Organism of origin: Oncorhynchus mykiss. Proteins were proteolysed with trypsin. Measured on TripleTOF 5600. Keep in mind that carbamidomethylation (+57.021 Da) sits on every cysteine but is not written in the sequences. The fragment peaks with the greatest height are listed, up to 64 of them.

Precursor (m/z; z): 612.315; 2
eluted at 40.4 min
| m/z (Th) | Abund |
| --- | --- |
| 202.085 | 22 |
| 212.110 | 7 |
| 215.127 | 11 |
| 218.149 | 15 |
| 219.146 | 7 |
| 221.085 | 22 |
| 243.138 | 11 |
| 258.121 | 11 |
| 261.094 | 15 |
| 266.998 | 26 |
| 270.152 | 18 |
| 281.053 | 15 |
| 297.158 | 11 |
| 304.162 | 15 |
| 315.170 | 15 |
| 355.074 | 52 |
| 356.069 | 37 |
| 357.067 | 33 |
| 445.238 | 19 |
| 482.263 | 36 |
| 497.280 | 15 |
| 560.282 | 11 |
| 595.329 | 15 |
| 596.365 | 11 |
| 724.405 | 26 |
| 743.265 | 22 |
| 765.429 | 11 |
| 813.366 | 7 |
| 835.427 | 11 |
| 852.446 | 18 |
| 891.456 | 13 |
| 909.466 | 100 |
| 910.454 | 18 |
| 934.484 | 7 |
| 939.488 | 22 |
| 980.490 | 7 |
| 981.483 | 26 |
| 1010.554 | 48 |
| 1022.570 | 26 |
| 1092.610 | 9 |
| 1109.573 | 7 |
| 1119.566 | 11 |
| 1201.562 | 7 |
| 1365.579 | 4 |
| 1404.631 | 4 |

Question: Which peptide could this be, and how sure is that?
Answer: NSLGQEIYTAK
Reliability: firm, 99%

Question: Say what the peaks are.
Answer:
m/z 202.085: b2
m/z 218.149: y2
m/z 297.158: b3-H2O
m/z 315.170: b3
m/z 482.263: y4
m/z 835.427: y7-NH3
m/z 852.446: y7
m/z 891.456: y8-H2O
m/z 909.466: y8
m/z 1022.570: y9
m/z 1109.573: y10

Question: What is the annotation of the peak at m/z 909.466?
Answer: The ion observed at m/z 909.466 is y8. It represents the last 8 residues (GQEIYTAK), charge 1+.

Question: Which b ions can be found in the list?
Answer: b2 and b3.

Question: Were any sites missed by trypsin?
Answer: None present.

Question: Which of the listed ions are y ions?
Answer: y2, y4, y7, y8, y9 and y10.